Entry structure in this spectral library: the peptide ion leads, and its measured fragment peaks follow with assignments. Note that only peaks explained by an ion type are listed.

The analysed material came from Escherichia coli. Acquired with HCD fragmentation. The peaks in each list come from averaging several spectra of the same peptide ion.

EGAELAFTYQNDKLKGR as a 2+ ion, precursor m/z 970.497
175.120/1310 y1
201.088/1746 int AE
232.142/3870 y2
240.100/1031 b3-H2O
258.110/2491 b3
360.238/2392 y3
369.143/2993 b4-H2O
371.196/1035 int GAEL
387.153/2926 b4
472.244/1313 a5
473.322/1685 y4
482.228/2424 b5-H2O
500.239/1439 b5
543.282/1013 a6
553.265/1754 b6-H2O
571.276/2058 b6
601.418/3755 y5
685.369/1884 y11++
716.444/1295 y6
720.887/2585 y12++
777.430/2493 y13++
801.382/903 b8-H2O
830.489/2079 y7
841.950/1402 y14++
905.982/1183 y16++
958.550/3227 y8
961.501/8867 precursor-H2O++
1121.614/5663 y9
1205.638/928 y10-NH3
1222.662/9052 y10
1369.732/10000 y11
1440.769/7864 y12
1553.850/1794 y13
Confidence: secure

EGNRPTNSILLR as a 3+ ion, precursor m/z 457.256
158.092/854 y1-NH3
175.119/6133 y1
220.106/630 b4-H2O++
271.177/1671 y2-NH3
283.105/764 b3-H2O
288.203/3000 y2
376.182/1252 b7-H2O++
384.261/890 y3-NH3
401.288/10000 y3
439.206/5776 b4-H2O
514.372/1914 y4
601.404/2185 y5
620.860/794 y11++
637.308/1295 b6-H2O
715.442/1042 y6
751.348/1560 b7-H2O
838.376/1458 b8-H2O
913.555/591 y8
Confidence: secure